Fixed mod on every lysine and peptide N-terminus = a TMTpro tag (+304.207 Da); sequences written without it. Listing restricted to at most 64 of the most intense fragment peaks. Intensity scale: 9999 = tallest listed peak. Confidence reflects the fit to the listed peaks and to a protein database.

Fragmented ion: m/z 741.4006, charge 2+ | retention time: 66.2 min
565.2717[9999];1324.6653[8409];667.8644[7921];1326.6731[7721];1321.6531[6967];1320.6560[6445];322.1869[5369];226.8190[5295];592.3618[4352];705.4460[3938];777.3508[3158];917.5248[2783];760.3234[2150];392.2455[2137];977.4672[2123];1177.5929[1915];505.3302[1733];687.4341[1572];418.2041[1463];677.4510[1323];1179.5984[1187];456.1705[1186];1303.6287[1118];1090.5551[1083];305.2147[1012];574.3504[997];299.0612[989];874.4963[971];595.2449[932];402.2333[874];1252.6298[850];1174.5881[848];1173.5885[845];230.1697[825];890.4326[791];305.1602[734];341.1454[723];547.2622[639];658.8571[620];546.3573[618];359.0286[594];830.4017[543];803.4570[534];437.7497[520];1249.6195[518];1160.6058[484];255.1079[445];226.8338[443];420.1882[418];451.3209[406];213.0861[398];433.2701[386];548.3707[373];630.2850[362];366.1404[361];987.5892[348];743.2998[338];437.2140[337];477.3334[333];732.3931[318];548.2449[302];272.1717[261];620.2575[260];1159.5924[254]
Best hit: SISIPDQDRF (prob. 99%)
Modifications: only the fixed ones | Elemental formula: C59[13C]7H105N15[15N]2O21 | Matched intensity: 45% | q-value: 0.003 | Peptide ends: one end was not made by the enzyme | Order not shown by the fragments: P5-D6
Annotation: internal PD (213.0861) | y2-NH3 (305.1602) | cleaved tag (305.2147) | y2 (322.1869) | internal PDQ (341.1454) | b1 (392.2455) | y3-NH3 (420.1882) | y3 (437.2140) | internal PDQD (456.1705) | a2 (477.3334) | b2 (505.3302) | y4-H2O (547.2622) | y4-NH3 (548.2449) | y4 (565.2717) | b3-H2O (574.3504) | b3 (592.3618) | b9 2+ (658.8571) | a4 (677.4510) | b4-H2O (687.4341) | b4 (705.4460) | p-H2O 2+ (732.3931) | y6-NH3 (760.3234) | y6 (777.3508) | y7 (890.4326) | b6 (917.5248) | y8 (977.4672) | y9 (1090.5551) | b8 (1160.6058)

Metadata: The proteins were cleaved with trypsin. Note that the instrument was Orbitrap Fusion Lumos.